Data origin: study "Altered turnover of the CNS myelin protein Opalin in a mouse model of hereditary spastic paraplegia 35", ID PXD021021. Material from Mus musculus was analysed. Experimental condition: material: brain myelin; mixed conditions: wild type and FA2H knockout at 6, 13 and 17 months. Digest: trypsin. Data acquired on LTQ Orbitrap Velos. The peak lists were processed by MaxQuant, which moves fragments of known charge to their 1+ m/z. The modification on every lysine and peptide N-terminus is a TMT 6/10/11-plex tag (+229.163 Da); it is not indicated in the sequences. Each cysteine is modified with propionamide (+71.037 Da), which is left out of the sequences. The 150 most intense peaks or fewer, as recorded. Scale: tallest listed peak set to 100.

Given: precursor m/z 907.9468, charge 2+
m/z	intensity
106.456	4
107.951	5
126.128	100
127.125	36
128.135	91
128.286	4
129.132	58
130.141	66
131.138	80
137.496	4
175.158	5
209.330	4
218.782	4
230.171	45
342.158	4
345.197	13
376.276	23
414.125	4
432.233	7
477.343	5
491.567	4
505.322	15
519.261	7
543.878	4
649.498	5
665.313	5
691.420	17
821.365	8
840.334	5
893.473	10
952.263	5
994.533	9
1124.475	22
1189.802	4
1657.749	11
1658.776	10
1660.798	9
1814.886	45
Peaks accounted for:
tag reporter: 126.128
tag reporter: 127.125
tag reporter: 128.135
tag reporter: 129.132
tag reporter: 130.141
tag reporter: 131.138
tag ion: 230.171
b1: 345.197
y1: 376.276
b2: 432.233
y2: 505.322
b3: 519.261
y4: 691.420
b5: 821.365
y6: 893.473
y7: 994.533
b8: 1124.475
prec: 1814.886
Peptide: DSSCQTSN[Deamidated]SVEK (very high)
Calculated mass: 1813.8770 Da
Error: +1.2 ppm
Intensity explained: 86%
Protein: Breast carcinoma-amplified sequence 1 homolog (Bcas1, Q80YN3)
Organism: Mus musculus
Precursor neutral mass: 1813.879 Da
Order taken from the database: C4-Q5, S7-N8, S9-V10